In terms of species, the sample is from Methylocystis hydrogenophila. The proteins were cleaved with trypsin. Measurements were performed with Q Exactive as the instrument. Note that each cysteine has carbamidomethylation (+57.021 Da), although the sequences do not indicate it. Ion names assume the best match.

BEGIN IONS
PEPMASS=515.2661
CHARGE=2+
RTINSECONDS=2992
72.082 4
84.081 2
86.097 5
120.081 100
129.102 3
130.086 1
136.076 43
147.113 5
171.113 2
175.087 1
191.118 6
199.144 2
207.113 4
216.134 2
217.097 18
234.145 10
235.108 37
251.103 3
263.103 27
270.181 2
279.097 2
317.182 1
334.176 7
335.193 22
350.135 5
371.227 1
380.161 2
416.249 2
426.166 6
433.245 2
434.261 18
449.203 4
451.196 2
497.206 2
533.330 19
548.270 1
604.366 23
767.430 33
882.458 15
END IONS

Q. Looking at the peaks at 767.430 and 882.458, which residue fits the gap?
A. They sit 115.028 apart, and that matches aspartate (D) (residue mass 115.027).

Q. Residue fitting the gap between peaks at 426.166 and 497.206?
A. Peak-to-peak difference 71.040; matches alanine (A), residue mass 71.037.

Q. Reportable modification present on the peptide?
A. No.

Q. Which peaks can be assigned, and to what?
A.
* 147.113 = y1
* 234.145 = y2
* 335.193 = y3
* 434.261 = y4
* 533.330 = y5
* 604.366 = y6
* 767.430 = y7
* 882.458 = y8
* 263.103 = b2
* 426.166 = b3
* 497.206 = b4
* 129.102 = y1-H2O
* 130.086 = y1-NH3
* 216.134 = y2-H2O
* 317.182 = y3-H2O
* 416.249 = y4-H2O
* 235.108 = a2
* 171.113 = internal AV
* 199.144 = internal VV
* 251.103 = internal DY-CO
* 270.181 = internal AVV
* 279.097 = internal DY
* 334.176 = internal YAV
* 350.135 = internal DYA
* 371.227 = internal AVVT
* 433.245 = internal YAVV
* 449.203 = internal DYAV
* 72.082 = imm V
* 84.081 = imm K-NH3
* 120.081 = imm F
* 136.076 = imm Y

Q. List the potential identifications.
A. FDYAVVTSK
Reliability: near certain
Alternative assignments: none close

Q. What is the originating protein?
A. Outer membrane protein assembly factor BamA (bamA, A0A9W6GVF5, Methylocystis echinoides), residues 817 to 825; the same sequence is also encoded elsewhere (other genes: 1).

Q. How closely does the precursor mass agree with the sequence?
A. Against the calculated m/z of 515.2662, the error is -0.2 ppm.

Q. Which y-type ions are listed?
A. y1, y2, y3, y4, y5, y6, y7 and y8.

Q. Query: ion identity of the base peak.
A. m/z 120.081 = imm F; the immonium ion of phenylalanine.